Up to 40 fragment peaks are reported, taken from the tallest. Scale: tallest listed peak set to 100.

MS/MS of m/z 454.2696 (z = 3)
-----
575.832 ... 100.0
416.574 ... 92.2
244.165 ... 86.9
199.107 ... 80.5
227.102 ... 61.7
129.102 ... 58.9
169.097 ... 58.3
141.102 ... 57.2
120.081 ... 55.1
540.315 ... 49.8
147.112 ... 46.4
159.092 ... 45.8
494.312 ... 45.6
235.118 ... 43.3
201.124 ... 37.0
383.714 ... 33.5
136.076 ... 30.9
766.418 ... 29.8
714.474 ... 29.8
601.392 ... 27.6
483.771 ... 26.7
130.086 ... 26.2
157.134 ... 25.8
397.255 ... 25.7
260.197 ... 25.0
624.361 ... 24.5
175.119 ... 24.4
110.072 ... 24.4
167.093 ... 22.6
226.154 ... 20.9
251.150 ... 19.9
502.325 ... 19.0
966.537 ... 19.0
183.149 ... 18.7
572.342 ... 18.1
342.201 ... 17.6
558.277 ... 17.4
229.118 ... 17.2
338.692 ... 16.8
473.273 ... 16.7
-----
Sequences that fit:
  LPALTVH(cam)VTQPK, probable, 90%
PTMs: carbamidomethylation on H7 | Chemical formula: C62H105N17O17 | Calculated mass: 1359.7874 Da | Precursor mass error: -0.3 ppm | Share of listed intensity explained: 46% | Backbone bonds with an ion: 9 of 11 | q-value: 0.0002 | Stretches of unproven order: T5-V6, T9-Q10
Fragment annotation: 110.072 (immonium H), 129.102 (y1-18), 130.086 (y1-17), 147.112 (y1), 183.149 (a2), 226.154 (y2-18), 244.165 (y2), 383.714 (y6^2), 416.574 (y11^3), 473.273 (y4), 483.771 (y8^2), 540.315 (y9^2), 572.342 (y5), 575.832 (y10^2), 624.361 (y11^2), 766.418 (y6), 966.537 (y8)

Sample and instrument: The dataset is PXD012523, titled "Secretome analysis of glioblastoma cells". Sample organism: Homo sapiens. Sample details: strain: LN308 glioblastoma cell line; material: conditioned medium (secretome); medium: serum-free DMEM; extract: ethanol-precipitated proteins, tryptic digest. Cleavage enzyme: trypsin. Mass spectrometer Q Exactive, fragmentation HCD.